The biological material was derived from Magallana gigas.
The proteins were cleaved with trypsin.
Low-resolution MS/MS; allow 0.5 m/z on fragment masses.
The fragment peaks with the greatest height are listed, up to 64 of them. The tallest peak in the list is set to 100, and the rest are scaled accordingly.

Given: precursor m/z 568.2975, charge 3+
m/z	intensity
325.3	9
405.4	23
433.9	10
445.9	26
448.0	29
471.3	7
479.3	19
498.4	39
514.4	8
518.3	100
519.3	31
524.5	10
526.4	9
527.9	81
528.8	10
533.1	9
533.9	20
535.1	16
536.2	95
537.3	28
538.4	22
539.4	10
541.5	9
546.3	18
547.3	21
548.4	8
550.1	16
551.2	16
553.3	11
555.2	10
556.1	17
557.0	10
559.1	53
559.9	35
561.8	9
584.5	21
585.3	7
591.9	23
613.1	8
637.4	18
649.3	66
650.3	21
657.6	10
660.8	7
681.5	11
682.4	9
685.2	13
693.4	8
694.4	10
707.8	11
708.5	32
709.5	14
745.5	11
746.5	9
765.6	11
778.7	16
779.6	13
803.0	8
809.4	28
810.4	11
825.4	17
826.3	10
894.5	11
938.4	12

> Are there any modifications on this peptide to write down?
Yes, it is modified: carbamidomethylation on C9 and carbamidomethylation on C13.

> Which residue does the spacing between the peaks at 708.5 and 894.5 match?
Taking the difference yields 186.0, in agreement with tryptophan (W), residue mass 186.1.

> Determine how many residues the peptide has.
It contains 15 residues.

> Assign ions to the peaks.
325.3: b3-NH3 or y6 2+
405.4: y7 2+
448.0: b8 2+
479.3: y4
498.4: y8 2+
527.9: b9 2+
533.9: y9 2+
536.2: y5
537.3: y5 iso1
584.5: b10 2+
613.1: b11 2+
637.4: b6
649.3: y6
650.3: y6 iso1
681.5: y12 2+
708.5: b7
709.5: b7 iso1
745.5: y13 2+
809.4: y7
810.4: y7 iso1
894.5: b8

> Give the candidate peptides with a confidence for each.
VNKPVVAWC[+57.0215]IGTC[+57.0215]AK 0.99

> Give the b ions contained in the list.
b6, b7, b8, b9, b10 and b11.